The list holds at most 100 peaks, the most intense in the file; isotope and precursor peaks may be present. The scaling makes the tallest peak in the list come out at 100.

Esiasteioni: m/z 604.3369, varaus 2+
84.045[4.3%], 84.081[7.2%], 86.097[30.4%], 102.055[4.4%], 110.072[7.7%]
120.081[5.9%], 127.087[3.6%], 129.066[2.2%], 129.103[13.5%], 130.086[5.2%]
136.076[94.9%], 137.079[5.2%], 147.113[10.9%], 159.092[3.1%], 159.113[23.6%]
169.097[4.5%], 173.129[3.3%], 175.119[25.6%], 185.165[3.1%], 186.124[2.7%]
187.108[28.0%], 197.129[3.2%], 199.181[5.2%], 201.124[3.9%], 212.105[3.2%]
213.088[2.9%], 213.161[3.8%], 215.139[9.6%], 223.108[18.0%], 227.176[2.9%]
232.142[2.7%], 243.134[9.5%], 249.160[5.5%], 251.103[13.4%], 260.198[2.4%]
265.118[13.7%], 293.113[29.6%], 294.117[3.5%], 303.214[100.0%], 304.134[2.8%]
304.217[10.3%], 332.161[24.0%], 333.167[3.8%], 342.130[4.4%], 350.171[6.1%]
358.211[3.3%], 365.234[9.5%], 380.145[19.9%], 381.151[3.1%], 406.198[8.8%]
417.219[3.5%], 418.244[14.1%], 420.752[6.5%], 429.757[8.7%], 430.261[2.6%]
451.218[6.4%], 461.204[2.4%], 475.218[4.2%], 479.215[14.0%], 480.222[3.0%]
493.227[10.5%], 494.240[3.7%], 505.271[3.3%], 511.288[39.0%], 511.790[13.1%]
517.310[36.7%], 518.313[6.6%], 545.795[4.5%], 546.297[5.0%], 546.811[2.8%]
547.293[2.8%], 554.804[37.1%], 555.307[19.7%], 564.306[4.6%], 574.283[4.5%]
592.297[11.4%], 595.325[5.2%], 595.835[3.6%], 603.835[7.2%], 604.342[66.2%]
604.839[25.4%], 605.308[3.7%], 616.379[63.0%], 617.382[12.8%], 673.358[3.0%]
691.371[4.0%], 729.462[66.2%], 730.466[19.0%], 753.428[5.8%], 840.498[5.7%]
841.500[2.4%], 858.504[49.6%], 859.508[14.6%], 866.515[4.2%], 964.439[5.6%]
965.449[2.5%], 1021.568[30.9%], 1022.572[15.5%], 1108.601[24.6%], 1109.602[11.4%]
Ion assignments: y1 = 175.119; y2 = 303.214; y3 = 418.244; y4 = 517.310; y5 = 616.379; y6 = 729.462; y6^2 = 365.234; y7 = 858.504; y7^2 = 429.757; y8 = 1021.568; y8^2 = 511.288; y9 = 1108.601; y9^2 = 554.804; b2 = 187.108; b3 = 350.171; b4 = 479.215; b5 = 592.297; b6 = 691.371; y7-H2O = 840.498; y7-H2O^2 = 420.752; y9-H2O^2 = 545.795; b2-H2O = 169.097; b3-H2O = 332.161; b4-H2O = 461.204; b5-H2O = 574.283; b6-H2O = 673.358; a2 = 159.113; a4 = 451.218; a5 = 564.306; parent^2 = 604.342; int. LV-CO = 185.165; int. LV = 213.161; int. EL-CO = 215.139; int. SY-CO = 223.108; int. EL = 243.134; int. SY = 251.103; int. YE-CO = 265.118; int. YE = 293.113; int. SYE = 380.145; int. YEL = 406.198; int. SYEL = 493.227; immonium E-H2O = 84.045; immonium K-NH3 = 84.081; immonium L/I = 86.097; immonium E = 102.055; immonium Y = 136.076; immonium Y M+1 = 137.079; int. YE M+1 = 294.117; y2 M+1 = 304.217; b3-H2O M+1 = 333.167; int. SYE M+1 = 381.151; y7^2 M+1 = 430.261; b4 M+1 = 480.222; y8^2 M+1 = 511.790; y4 M+1 = 518.313; y9-H2O^2 M+1 = 546.297; y9^2 M+1 = 555.307; parent^2 M+1 = 604.839; y5 M+1 = 617.382; y6 M+1 = 730.466; y7-H2O M+1 = 841.500; y7 M+1 = 859.508; y8 M+1 = 1022.572; y9 M+1 = 1109.602
Call: VSYELVVDKR
Est. probability: 0.99
Mods: none | Elemental formula: C54H90N14O17 | Monoisotopic mass: 1206.6608 Da | Matched intensity: 88% | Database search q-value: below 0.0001 | Residues whose order the peaks leave open: none

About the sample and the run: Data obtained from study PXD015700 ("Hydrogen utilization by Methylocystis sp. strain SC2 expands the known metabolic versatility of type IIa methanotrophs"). Taxonomy: Methylocystis hydrogenophila. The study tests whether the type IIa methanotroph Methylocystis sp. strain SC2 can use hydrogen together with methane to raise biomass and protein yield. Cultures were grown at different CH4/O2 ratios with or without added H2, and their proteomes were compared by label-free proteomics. Recorded for this sample: strain: SC2; material: cells. Cleaved with trypsin. For these measurements the instrument was Q Exactive.